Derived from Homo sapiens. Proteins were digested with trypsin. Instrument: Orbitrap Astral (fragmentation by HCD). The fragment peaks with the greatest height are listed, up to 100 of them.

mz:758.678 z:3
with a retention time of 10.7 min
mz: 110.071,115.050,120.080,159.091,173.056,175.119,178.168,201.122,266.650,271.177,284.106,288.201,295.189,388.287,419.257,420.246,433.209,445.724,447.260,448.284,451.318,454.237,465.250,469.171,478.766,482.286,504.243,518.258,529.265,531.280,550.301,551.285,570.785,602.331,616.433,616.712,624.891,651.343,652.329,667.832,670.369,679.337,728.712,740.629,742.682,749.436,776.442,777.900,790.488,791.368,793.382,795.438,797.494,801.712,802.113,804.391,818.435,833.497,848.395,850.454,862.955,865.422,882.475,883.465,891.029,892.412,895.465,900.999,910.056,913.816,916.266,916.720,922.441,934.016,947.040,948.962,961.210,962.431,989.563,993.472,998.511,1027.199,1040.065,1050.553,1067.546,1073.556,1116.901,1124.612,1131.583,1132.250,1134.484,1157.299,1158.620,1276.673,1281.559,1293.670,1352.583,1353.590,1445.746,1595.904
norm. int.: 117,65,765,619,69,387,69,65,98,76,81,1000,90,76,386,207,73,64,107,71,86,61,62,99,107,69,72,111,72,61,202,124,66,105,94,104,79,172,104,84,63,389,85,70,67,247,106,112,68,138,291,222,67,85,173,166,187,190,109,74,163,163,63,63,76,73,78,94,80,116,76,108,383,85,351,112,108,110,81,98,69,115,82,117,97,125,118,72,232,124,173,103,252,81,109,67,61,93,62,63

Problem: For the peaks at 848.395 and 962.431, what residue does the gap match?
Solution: The residue mass of asparagine (N) is 114.043, which matches the gap of 114.036.

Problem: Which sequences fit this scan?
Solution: (tmtpro)-NMEWGAFGDNGC(cam)LDDIR
P(correct): 99%

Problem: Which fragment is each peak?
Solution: 288.201 [y_2] | 120.080 [imm. F] | 159.091 [imm. W] | 679.337 [b_3] | 175.119 [y_1] | 419.257 [b_1] | 922.441 [b_5] | 550.301 [b_2] | 1134.484 [y_10] | 651.343 [a_3] | 865.422 [b_4] | 791.368 [y_6] | 518.258 [y_4] | 962.431 [y_8] | 848.395 [y_7] | 1281.559 [y_11] | 993.472 [b_6] | 1353.590 [y_12 M+1] | 271.177 [y_2-NH3] | 1352.583 [y_12]

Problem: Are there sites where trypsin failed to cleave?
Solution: The peptide contains none.